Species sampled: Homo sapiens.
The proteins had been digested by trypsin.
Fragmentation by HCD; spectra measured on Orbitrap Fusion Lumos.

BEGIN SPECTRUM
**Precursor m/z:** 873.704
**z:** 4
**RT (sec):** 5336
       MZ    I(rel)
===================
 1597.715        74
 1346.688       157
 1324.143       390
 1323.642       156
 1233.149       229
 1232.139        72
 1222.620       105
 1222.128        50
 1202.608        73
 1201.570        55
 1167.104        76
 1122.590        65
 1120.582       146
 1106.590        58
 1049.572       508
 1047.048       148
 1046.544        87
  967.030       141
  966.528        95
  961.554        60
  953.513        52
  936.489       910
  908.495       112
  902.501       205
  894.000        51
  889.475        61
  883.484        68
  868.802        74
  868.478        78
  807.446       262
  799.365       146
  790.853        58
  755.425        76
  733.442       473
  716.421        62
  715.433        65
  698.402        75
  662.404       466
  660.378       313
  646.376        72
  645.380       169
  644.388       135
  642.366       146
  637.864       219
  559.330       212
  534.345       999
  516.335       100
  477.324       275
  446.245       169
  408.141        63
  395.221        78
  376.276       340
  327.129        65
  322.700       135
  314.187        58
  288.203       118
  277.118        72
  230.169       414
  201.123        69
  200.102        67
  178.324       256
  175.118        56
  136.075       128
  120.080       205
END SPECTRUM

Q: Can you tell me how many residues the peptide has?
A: The peptide is 24 residues long.

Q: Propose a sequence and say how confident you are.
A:
1. [TMT6plex]-SEITFELPDNAK[TMT6plex]QC[Carbamidomethyl]FYEDIAQGTK[TMT6plex] | 99%

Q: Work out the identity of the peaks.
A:
* 120.080 = imm. F
* 136.075 = imm. Y
* 200.102 = internal AQ
* 230.169 = intact tag
* 277.118 = internal FE
* 322.700 = y4-H2O²⁺
* 327.129 = internal PDN
* 376.276 = y1
* 408.141 = internal YED
* 446.245 = b2
* 477.324 = y2
* 516.335 = y3-H2O
* 534.345 = y3
* 559.330 = b3
* 642.366 = b4-H2O
* 644.388 = y4-H2O
* 645.380 = y4-NH3
* 660.378 = b4
* 662.404 = y4
* 715.433 = y5-H2O
* 716.421 = y5-NH3
* 733.442 = y5
* 755.425 = internal PDNAK[TMT6plex]
* 807.446 = b5
* 883.484 = internal PDNAK[TMT6plex]Q
* 902.501 = b12²⁺
* 908.495 = a6
* 936.489 = b6
* 961.554 = y7
* 966.528 = b13²⁺
* 967.030 = b13²⁺ iso1
* 1046.544 = b14²⁺
* 1047.048 = b14²⁺ iso1
* 1049.572 = b7
* 1222.128 = y17²⁺
* 1222.620 = y17²⁺ iso1
* 1323.642 = b18²⁺
* 1324.143 = b18²⁺ iso1

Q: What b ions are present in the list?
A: b2, b3, b4, b5, b6, b7, b12, b13, b14 and b18.

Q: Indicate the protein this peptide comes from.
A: Transmembrane emp24 domain-containing protein 7 (TMED7, Q9Y3B3), residues 35 to 58; it is shared, with other genes numbering 1.

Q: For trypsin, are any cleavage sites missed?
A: 1 found, after K12.